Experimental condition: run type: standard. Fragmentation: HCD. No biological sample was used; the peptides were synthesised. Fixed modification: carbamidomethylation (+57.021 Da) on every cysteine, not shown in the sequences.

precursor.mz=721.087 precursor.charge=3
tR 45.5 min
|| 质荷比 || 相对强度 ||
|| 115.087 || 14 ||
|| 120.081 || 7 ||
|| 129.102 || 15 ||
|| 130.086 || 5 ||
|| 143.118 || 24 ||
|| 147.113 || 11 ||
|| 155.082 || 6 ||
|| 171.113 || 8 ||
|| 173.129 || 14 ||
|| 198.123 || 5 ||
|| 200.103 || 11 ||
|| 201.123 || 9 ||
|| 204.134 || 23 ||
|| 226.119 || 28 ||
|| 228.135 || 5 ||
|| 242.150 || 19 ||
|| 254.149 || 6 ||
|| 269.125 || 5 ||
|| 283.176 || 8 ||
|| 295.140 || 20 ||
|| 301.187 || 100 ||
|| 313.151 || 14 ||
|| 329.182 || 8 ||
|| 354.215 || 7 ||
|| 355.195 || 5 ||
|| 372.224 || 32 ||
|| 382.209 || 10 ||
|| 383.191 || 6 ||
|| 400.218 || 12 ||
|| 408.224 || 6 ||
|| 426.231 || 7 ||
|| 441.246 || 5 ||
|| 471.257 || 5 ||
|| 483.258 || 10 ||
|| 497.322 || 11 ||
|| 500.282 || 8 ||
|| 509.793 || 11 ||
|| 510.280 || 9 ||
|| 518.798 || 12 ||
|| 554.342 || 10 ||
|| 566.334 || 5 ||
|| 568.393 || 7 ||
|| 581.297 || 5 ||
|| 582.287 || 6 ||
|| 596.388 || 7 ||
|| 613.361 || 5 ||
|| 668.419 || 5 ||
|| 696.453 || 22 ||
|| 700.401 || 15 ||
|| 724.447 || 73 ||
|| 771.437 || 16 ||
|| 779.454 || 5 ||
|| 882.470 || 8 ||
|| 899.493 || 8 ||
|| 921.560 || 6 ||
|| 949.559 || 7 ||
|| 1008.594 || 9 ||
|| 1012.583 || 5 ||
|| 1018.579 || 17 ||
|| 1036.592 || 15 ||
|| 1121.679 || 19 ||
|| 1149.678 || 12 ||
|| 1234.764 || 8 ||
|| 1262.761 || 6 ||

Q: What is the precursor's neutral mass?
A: 2160.239 Da, from (m/z − 1.00728) × 3.

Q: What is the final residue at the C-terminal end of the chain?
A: Residue: lysine (K).

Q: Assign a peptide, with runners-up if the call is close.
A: GLGLRVQPQSLLQASLQAPGK [confident, 99%]

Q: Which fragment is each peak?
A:
147.11 y1+
204.13 y2+
301.19 y3+
372.22 y4+
500.28 y5+
613.36 y6+
700.40 y7+
771.44 y8+
899.49 y9+
1012.58 y10+
171.11 b2+
228.14 b3+
497.32 b5+
596.39 b6+
724.45 b7+
949.56 b9+
1036.59 b10+
518.80 b10++
1149.68 b11+
1262.76 b12+
129.10 y1-H2O+
130.09 y1-NH3+
283.18 y3-H2O+
355.20 y4-NH3+
483.26 y5-NH3+
882.47 y9-NH3+
441.25 y9-H2O++
354.22 b7-NH3++
1018.58 b10-H2O+
509.79 b10-H2O++
566.33 b11-H2O++
143.12 a2+
568.39 a6+
696.45 a7+
921.56 a9+
1008.59 a10+
1121.68 a11+
1234.76 a12+
155.08 internal-PG
173.13 internal-SL-CO
198.12 internal-QP-CO
200.10 internal-QA
201.12 internal-SL
226.12 internal-QP
242.15 internal-LQ
295.14 internal-PQS-H2O
313.15 internal-PQS
329.18 internal-QSL
400.22 internal-LQAS

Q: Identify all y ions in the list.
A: y1, y2, y3, y4, y5, y6, y7, y8, y9 and y10.

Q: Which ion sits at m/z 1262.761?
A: Assignment for m/z 1262.761: b12+, i.e. the first 12 residues (GLGLRVQPQSLL), charge 1+.

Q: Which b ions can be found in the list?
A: b2, b3, b5, b6, b7, b9, b10, b11 and b12.